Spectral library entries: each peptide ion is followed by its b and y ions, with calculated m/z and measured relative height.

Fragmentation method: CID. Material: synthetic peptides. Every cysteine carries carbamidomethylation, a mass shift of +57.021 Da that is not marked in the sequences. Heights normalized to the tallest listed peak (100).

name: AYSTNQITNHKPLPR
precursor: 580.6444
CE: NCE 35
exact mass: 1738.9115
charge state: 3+
m/e;INTENSITY;assignment
175.119;1;y1
235.108;4;b2
241.658;1;y4^2
272.172;1;y2
305.705;1;y5^2
322.140;1;b3
374.235;1;y6^2
385.256;1;y3
423.187;1;b4
431.256;2;y7^2
482.309;13;y4
537.230;1;b5
538.322;4;y9^2
565.765;1;b10^2
602.352;4;y10^2
610.404;1;y5
629.812;1;b11^2
659.373;10;y11^2
665.289;1;b6
678.339;1;b12^2
709.897;20;y12^2
747.462;1;y6
753.413;100;y13^2
778.373;1;b7
783.407;1;b14^2
834.944;1;y14^2
861.505;1;y7
879.421;1;b8
962.553;1;y8
993.464;1;b9
1075.637;1;y9
1130.522;1;b10
1258.617;1;b11
$$$$

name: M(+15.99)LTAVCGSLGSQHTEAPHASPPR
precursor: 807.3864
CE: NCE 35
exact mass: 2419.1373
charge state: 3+
m/e;INTENSITY;assignment
261.127;5;b2
272.172;1;y2
332.680;3;y6^2
362.174;3;b3
369.224;15;y3
381.206;3;y7^2
416.725;2;y8^2
433.212;1;b4
456.257;5;y4
532.280;17;b5
600.299;4;y11^2
664.329;5;y12^2
664.353;5;y6
679.813;1;b13^2
692.311;20;b6
707.845;6;y13^2
730.337;3;b14^2
736.355;26;y14^2
749.332;5;b7
761.405;24;y7
792.898;12;y15^2
830.377;2;b16^2
832.442;5;y8
836.364;8;b8
836.414;8;y16^2
864.924;47;y17^2
944.940;100;y18^2
947.433;2;b18^2
949.448;3;b9
961.485;2;y9
1006.470;4;b10
1026.467;4;b20^2
1029.992;58;y20^2
1062.533;8;y10
1080.516;78;y21^2
1093.502;1;b11
1199.592;1;y11
1221.560;1;b12
1471.704;1;y14
1588.709;1;b15
1659.746;1;b16
$$$$

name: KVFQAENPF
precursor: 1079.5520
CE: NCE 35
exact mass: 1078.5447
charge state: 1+
m/e;INTENSITY;assignment
375.239;3;b3
377.182;1;y3
503.298;4;b4
506.225;1;y4
574.335;9;b5
577.262;1;y5
703.377;48;b6
705.320;6;y6
817.420;100;b7
852.389;7;y7
914.473;19;b8
951.457;2;y8
$$$$

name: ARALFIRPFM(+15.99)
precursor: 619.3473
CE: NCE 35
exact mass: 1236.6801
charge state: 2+
m/e;INTENSITY;assignment
228.146;5;b2
280.171;1;b5^2
299.183;1;b3
313.122;3;y2
340.183;1;y5^2
410.174;7;y3
412.267;2;b4
414.764;13;b7^2
463.290;1;b8^2
470.260;9;y7^2
505.778;100;y8^2
536.824;22;b9^2
559.335;4;b5
566.276;19;y4
583.829;3;y9^2
672.419;6;b6
679.360;11;y5
826.428;7;y6
828.520;6;b7
925.573;1;b8
939.512;3;y7
1010.549;22;y8
1072.641;16;b9
$$$$

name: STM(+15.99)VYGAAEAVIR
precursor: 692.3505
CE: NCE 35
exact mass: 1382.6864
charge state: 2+
m/e;INTENSITY;assignment
288.203;15;y2
336.122;9;b3
365.216;1;y7^2
387.271;18;y3
435.191;21;b4
458.309;27;y4
475.259;1;y9^2
587.351;28;y5
598.254;89;b5
598.311;89;y11^2
648.834;5;y12^2
655.276;10;b6
658.388;43;y6
726.313;18;b7
729.425;18;y7
786.447;100;y8
797.350;15;b8
926.392;17;b9
949.510;68;y9
997.430;14;b10
1048.579;21;y10
1096.498;22;b11
1195.614;2;y11
1209.582;12;b12
1296.662;1;y12
$$$$

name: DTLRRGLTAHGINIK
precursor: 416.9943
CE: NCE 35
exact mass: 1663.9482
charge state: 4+
m/e;INTENSITY;assignment
147.113;5;y1
217.082;1;b2
243.637;1;b4^2
244.166;1;y4^2
251.485;1;y7^3
260.197;2;y2
271.496;1;b7^3
272.676;1;y5^2
285.168;5;y8^3
305.179;1;b8^3
321.688;2;b5^2
330.166;1;b3
341.206;11;y6^2
350.198;1;b6^2
374.544;60;b10^3
376.724;2;y7^2
393.551;18;b11^3
393.903;18;y11^3
406.741;3;b7^2
427.248;1;y8^2
431.246;13;b12^3
457.264;9;b8^2
469.260;100;b13^3
483.790;11;y9^2
486.267;2;b4
487.324;8;y4
512.301;3;y10^2
517.314;2;y14^3
544.345;52;y5
561.312;12;b10^2
589.823;12;b11^2
590.352;11;y11^2
642.368;1;b5
646.365;22;b12^2
668.402;1;y12^2
681.404;1;y6
699.390;1;b6
703.387;47;b13^2
752.441;1;y7
775.468;1;y14^2
812.474;1;b7
853.489;1;y8
913.521;1;b8
984.559;1;b9
$$$$

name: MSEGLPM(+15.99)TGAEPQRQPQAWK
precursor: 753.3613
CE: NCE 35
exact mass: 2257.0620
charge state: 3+
m/e;INTENSITY;assignment
219.080;1;b2
315.174;1;y5^2
333.192;1;y2
348.122;1;b3
379.203;1;y6^2
404.229;1;y3
405.144;1;b4
457.254;1;y7^2
518.228;7;b5
521.283;1;y8^2
532.288;1;y4
569.809;3;y9^2
615.281;1;b6
629.341;1;y5
634.331;2;y10^2
698.360;2;y12^2
748.884;1;y13^2
757.399;1;y6
762.316;1;b7
815.372;1;b15^2
822.402;1;y14^2
863.364;1;b8
870.928;100;y15^2
913.500;1;y7
920.385;1;b9
927.470;3;y16^2
927.927;3;b17^2
955.981;13;y17^2
963.446;1;b18^2
991.422;1;b10
1056.485;1;b19^2
1120.465;1;b11
1138.612;1;y9
1217.518;1;b12
1338.691;1;y11
1345.576;1;b13
1496.760;1;y13
$$$$

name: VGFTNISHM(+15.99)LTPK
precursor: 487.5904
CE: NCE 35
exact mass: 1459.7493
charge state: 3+
m/e;INTENSITY;assignment
147.113;1;y1
157.097;6;b2
173.110;1;y3^2
244.166;3;y2
303.170;1;y5^2
304.166;2;b3
345.213;1;y3
371.699;2;y6^2
405.213;1;b4
415.215;9;y7^2
428.719;1;b8^2
458.297;1;y4
471.758;4;y8^2
502.237;1;b9^2
519.256;1;b5
558.779;1;b10^2
579.303;27;y10^2
605.333;1;y5
609.303;1;b11^2
632.340;1;b6
652.837;69;y11^2
657.829;1;b12^2
681.348;100;y12^2
719.372;1;b7
742.392;2;y6
829.424;2;y7
856.431;1;b8
942.508;1;y8
1003.467;1;b9
1056.551;1;y9
1116.551;1;b10
1157.598;1;y10
1217.598;1;b11
$$$$

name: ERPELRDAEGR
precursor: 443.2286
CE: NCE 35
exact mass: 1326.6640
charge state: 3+
m/e;INTENSITY;assignment
143.579;1;b2^2
175.119;1;y1
181.095;1;y3^2
192.106;1;b3^2
216.614;1;y4^2
232.140;13;y2
256.627;1;b4^2
274.127;1;y5^2
286.151;4;b2
313.169;1;b5^2
352.178;1;y6^2
361.183;2;y3
383.204;3;b3
391.219;4;b6^2
408.720;100;y7^2
432.220;17;y4
448.733;3;b7^2
473.241;1;y8^2
484.251;6;b8^2
512.246;32;b4
521.767;16;y9^2
547.247;5;y5
548.773;14;b9^2
577.283;5;b10^2
599.818;1;y10^2
625.330;1;b5
703.348;1;y6
781.432;1;b6
816.432;1;y7
896.458;1;b7
945.475;1;y8
$$$$